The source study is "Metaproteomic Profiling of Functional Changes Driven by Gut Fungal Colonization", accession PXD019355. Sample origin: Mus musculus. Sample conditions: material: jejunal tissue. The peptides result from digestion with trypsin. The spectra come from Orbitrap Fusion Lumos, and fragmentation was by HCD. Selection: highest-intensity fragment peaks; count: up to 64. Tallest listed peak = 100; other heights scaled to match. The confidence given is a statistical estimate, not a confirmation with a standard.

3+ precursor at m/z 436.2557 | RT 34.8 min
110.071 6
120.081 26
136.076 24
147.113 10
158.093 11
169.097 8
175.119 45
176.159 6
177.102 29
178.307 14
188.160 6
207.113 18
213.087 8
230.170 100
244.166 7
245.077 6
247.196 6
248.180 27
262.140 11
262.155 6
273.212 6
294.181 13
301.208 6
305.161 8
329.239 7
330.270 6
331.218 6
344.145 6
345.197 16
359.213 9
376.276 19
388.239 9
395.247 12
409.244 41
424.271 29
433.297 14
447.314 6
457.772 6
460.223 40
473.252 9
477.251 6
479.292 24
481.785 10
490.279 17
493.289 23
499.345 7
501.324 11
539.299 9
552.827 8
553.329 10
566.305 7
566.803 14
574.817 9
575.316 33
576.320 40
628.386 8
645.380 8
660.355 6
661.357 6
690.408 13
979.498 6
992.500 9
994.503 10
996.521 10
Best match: (tmt)-DDK(tmt)PAFR
Chance of being right: 0.99
Modifications: a TMT 6/10/11-plex tag on the N-terminus and a TMT 6/10/11-plex tag on K3 | Formula: C53[13C]8H97N13[15N]2O16 | Theoretical neutral mass: 1305.7447 Da | Mass error: +0.5 ppm | Source protein: Caldesmon 1 (Cald1, E9QA15) | Measured neutral mass: 1305.745 Da
Fragment assignments: 120.08 = imm(F), 158.09 = y1-NH3, 175.12 = y1, 230.17 = intact tag, 305.16 = y2-NH3, 345.20 = b1, 409.24 = b3++, 424.27 = y5++, 457.77 = b4++, 460.22 = b2, 473.25 = y4-NH3, 481.79 = y6++, 490.28 = y4, 493.29 = b5++